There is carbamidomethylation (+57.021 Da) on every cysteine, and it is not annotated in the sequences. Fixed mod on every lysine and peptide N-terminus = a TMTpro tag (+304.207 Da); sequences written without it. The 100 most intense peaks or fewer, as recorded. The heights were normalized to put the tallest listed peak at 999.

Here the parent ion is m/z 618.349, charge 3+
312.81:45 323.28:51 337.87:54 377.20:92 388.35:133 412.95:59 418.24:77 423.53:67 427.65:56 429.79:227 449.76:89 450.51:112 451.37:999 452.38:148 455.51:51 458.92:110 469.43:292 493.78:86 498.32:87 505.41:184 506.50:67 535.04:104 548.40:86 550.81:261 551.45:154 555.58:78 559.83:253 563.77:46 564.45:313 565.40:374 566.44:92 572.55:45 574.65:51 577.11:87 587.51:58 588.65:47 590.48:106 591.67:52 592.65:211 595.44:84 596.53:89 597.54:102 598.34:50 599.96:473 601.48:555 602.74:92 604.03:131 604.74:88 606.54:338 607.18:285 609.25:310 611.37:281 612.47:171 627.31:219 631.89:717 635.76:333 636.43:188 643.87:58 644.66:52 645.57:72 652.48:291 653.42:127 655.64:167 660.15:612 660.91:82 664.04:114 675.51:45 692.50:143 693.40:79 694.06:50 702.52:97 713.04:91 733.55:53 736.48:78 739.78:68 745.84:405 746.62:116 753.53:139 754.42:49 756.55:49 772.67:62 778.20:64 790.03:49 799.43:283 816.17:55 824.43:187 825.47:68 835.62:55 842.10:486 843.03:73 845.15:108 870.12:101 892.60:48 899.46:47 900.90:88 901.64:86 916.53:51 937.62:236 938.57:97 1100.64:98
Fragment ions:
y(1) 451.37
y(2) 565.40
y(3) 652.48
y(4) 753.53
y(5) 916.53
y(5)^2+ 458.92
b(4) 824.43
b(5) 937.62
b(5)^2+ 469.43
b(6) 1100.64
b(6)^2+ 550.81
b(7)^2+ 601.48
y(2)-17 548.40
y(4)-17 736.48
y(1) isotope 452.38
y(2) isotope 566.44
y(3) isotope 653.42
y(4) isotope 754.42
b(4) isotope 825.47
b(5) isotope 938.57
ID: YLQDIYTSNK
Probability: 99%
Competing matches: n/a
Matched intensity: 28% | Protein's organism: Rattus norvegicus | Measured neutral mass: 1852.025 Da | Residues the ladder does not order: Y1-D4

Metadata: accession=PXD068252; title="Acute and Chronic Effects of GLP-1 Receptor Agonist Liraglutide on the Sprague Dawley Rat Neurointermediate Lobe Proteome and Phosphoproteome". The sample analysed here came from Rattus norvegicus. The sample: material: neurointermediate lobe of pituitary; strain: Sprague Dawley; fraction: 12. Digestion of the proteins employed trypsin. Mass spectrometer Orbitrap Fusion Lumos, fragmentation CID. Fragments were measured at unit resolution, so match them within 0.5 m/z.